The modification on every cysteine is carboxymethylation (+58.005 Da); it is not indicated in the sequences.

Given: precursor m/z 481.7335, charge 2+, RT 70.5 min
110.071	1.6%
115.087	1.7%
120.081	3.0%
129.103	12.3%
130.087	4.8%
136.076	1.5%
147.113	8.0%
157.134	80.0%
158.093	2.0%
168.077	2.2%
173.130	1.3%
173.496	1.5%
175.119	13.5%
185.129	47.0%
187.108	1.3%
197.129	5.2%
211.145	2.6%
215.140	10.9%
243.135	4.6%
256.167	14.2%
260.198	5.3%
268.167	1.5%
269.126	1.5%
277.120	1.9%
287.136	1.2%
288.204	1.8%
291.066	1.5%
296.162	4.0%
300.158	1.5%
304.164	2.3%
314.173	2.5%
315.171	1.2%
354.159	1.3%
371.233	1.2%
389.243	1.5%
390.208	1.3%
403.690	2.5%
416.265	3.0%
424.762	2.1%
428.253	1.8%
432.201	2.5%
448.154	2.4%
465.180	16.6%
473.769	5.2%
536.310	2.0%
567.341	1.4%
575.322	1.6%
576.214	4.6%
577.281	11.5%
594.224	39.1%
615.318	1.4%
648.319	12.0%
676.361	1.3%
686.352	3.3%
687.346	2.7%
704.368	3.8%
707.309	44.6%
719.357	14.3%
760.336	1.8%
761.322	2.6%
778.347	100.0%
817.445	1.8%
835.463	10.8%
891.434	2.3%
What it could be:
* ALALECER [99%]
Mass error: -1.5 ppm
Share of listed intensity explained: 73%
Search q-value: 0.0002
Taxon: Homo sapiens
What each peak is: 778.347 -> y6+, 157.134 -> a2+, 185.129 -> b2+, 707.309 -> y5+, 594.224 -> y4+, 465.180 -> y3+, 256.167 -> b3+, 175.119 -> y1+, 215.140 -> LE-CO internal, 243.135 -> LE internal, 576.214 -> y4-H2O+, 296.162 -> ALE-H2O internal, 761.322 -> y6-NH3+, 314.173 -> ALE internal, 448.154 -> y3-NH3+, 891.434 -> y7+, 304.164 -> y2+, 158.093 -> y1-NH3+, 760.336 -> y6-H2O+, 291.066 -> EC internal, 354.159 -> y5++, 287.136 -> y2-NH3+
Looks chimeric with: KGEIFELK (2+, m/z 482.28): 147.113 -> y1+, 260.198 -> y2+, 315.171 -> b3+, 389.243 -> y3+, 428.253 -> b4+, 536.310 -> y4+, 575.322 -> b5+, 704.368 -> b6+, 835.463 -> y7+

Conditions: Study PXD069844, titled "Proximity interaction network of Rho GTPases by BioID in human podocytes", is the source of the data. The sample under study is from Homo sapiens. Digestion protease: trypsin. MS instrument: Orbitrap Fusion.